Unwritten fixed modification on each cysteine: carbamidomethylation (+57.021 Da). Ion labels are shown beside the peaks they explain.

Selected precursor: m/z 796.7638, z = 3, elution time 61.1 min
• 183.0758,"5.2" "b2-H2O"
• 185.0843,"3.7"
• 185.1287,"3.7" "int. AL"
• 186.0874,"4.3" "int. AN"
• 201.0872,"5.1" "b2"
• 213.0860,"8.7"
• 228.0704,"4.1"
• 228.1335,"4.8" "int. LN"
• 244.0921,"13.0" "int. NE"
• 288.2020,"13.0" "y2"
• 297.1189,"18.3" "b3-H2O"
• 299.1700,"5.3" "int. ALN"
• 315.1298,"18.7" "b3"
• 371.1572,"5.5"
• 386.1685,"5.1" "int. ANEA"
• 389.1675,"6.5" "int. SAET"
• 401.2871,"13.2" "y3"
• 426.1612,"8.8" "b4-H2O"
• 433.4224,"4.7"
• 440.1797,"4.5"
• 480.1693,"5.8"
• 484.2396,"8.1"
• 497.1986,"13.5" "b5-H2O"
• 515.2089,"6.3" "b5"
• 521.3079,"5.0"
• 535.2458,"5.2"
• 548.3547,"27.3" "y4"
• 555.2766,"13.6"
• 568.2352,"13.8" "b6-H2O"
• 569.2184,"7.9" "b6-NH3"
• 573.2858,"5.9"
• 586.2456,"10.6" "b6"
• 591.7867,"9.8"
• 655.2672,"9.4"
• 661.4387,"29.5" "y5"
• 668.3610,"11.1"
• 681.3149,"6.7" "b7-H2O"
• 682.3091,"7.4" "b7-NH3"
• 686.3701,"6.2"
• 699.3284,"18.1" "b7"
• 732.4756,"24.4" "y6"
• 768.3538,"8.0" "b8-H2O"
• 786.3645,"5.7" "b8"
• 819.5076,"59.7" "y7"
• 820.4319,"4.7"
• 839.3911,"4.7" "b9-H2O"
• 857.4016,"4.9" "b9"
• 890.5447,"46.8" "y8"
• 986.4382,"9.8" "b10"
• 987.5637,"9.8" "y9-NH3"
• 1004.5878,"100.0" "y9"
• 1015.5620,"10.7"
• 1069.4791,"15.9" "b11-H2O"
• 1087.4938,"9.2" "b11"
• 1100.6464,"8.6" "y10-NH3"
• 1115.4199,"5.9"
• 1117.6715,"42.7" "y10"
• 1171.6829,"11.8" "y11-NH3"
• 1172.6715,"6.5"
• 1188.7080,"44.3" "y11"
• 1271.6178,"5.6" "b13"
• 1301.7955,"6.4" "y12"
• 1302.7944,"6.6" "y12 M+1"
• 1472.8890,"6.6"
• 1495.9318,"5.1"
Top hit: EANEAALSAETLALNASALFLLR
Confidence: 0.99
Competing matches: none
PTMs: none | Calculated monoisotopic mass: 2387.2696 Da | Error: -0.0 ppm | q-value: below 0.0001 | Residues the ladder does not order: E1-A2, E4-A5, L22-R23

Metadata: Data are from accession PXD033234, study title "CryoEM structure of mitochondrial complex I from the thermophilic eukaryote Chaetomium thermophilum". Sample source (organism): Thermochaetoides thermophila. Sample conditions: material: purified mitochondrial complex I. The digest was prepared with trypsin. The peptide ions were fragmented by HCD; the mass spectrometer was Orbitrap Fusion Lumos.